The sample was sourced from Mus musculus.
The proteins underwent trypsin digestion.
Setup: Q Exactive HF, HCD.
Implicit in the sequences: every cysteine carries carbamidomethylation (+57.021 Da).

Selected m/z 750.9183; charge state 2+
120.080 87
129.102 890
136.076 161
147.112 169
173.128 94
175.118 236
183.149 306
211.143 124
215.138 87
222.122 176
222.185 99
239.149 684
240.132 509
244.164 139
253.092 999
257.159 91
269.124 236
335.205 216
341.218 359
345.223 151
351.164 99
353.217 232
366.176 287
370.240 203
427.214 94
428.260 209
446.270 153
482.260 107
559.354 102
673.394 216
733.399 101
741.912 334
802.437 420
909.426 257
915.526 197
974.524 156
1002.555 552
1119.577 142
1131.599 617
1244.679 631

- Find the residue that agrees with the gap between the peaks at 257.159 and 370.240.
  Between the peaks lies a gap of 113.081, matching leucine or isoleucine (L/I), for which the residue mass is 113.084.

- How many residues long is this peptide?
  Its length is 13 residues.

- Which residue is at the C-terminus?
  It is arginine (R).

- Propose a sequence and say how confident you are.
  QKLESIENLTGLR
Chance of being right: 99%

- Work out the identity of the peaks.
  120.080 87 none
129.102 890 none
136.076 161 none
147.112 169 none
173.128 94 none
175.118 236 y1
183.149 306 none
211.143 124 none
215.138 87 int LT
222.122 176 none
222.185 99 none
239.149 684 b2-H2O
240.132 509 b2-NH3
244.164 139 none
253.092 999 none
257.159 91 b2
269.124 236 none
335.205 216 none
341.218 359 none
345.223 151 y3
351.164 99 none
353.217 232 b3-NH3
366.176 287 none
370.240 203 b3
427.214 94 none
428.260 209 y4-H2O
446.270 153 y4
482.260 107 b4-NH3
559.354 102 y5
673.394 216 y6
733.399 101 none
741.912 334 p-H2O++
802.437 420 y7
909.426 257 none
915.526 197 y8
974.524 156 none
1002.555 552 y9
1119.577 142 none
1131.599 617 y10
1244.679 631 y11

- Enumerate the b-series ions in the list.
  b2 and b3.

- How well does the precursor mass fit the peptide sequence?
  Expected m/z 750.9227; deviation -5.8 ppm.

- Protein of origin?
  Proliferation marker protein Ki-67 (Mki67, E9PVX6), residues 1419 to 1431.

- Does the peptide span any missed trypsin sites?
  1, after K2.